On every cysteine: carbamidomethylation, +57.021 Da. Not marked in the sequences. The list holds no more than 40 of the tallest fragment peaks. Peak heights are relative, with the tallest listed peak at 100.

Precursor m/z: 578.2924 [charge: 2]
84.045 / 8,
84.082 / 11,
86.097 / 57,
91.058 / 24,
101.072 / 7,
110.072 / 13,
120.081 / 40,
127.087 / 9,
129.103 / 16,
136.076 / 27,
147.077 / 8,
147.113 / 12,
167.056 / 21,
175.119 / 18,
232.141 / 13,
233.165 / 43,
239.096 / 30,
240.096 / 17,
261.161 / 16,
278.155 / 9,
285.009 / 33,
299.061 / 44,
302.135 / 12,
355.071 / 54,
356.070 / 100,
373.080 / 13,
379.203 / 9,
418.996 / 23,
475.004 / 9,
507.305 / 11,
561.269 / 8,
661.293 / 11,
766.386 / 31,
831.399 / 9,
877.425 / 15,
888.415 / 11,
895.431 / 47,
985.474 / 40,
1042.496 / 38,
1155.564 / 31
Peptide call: LGPGGLNAEDGR (98%)
Modifications: none | Error: +1.9 ppm | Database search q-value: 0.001 | Observed mass: 1154.570 Da | Residues the ladder does not order: G5-L6, N7-D10
Matched peaks:
* 175.119 = y1
* 232.141 = y2
* 661.293 = y6
* 831.399 = y8
* 888.415 = y9
* 985.474 = y10
* 1042.496 = y11
* 84.045 = immonium E-H2O
* 86.097 = immonium L/I

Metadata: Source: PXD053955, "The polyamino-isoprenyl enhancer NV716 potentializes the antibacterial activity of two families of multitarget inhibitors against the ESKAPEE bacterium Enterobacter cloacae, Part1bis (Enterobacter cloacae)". Organism of origin: Enterobacter cloacae. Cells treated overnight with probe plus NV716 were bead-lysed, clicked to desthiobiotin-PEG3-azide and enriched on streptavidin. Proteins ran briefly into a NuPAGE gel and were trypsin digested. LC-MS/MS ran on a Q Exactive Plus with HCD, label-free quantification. Recorded for this sample: strain: ATCC 23355; material: cell lysate; extract: streptavidin enrichment of click-labelled proteins. Proteins were subjected to digestion with trypsin. Analysis was carried out on Q Exactive Plus. The software merged each recognised isotope cluster into one peak at charge 1.